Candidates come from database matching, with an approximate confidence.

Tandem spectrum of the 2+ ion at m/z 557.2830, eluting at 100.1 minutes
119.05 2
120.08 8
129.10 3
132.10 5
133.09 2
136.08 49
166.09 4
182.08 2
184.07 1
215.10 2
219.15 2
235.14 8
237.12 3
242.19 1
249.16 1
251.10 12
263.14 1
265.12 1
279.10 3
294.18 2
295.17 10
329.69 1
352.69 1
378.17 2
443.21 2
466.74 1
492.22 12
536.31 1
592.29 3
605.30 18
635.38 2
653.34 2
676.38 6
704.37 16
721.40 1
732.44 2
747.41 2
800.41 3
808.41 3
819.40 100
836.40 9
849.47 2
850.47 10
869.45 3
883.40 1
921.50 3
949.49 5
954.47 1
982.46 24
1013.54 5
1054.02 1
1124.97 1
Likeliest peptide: RYGDLVDYL, 99%
Modified residues: none
Molecular formula: C51H76N12O16
Monoisotopic mass: 1112.5502 Da
Precursor mass error: +1.1 ppm
Share of listed intensity explained: 72%
Bond coverage: 5 of 8
Protein: Platelet-derived growth factor receptor beta (PDGFRB, P09619)
Protein positions: 685-693
Species: Homo sapiens
Precursor neutral mass: 1112.551 Da
Order not fixed by the main ion series: R1-D4
Fragment annotation: y1 (132.10), immonium Y (136.08), int. VD (215.10), int. DY-CO (251.10), int. DY (279.10), y2 (295.17), b6++ (352.69), int. VDY (378.17), int. DLVD (443.21), b4 (492.22), b5 (605.30), a6 (676.38), b6 (704.37), b7 (819.40), a8 (954.47), b8 (982.46)

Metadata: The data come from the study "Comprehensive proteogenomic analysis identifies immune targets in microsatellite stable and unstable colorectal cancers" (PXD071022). The sample was sourced from Homo sapiens. Recorded for this sample: material: primary tumor tissue (colon); clinical group: mucinous adenocarcinoma; extract: HLA class I peptides (W6/32 immunoprecipitation). Protease: none. Run on Orbitrap Ascend.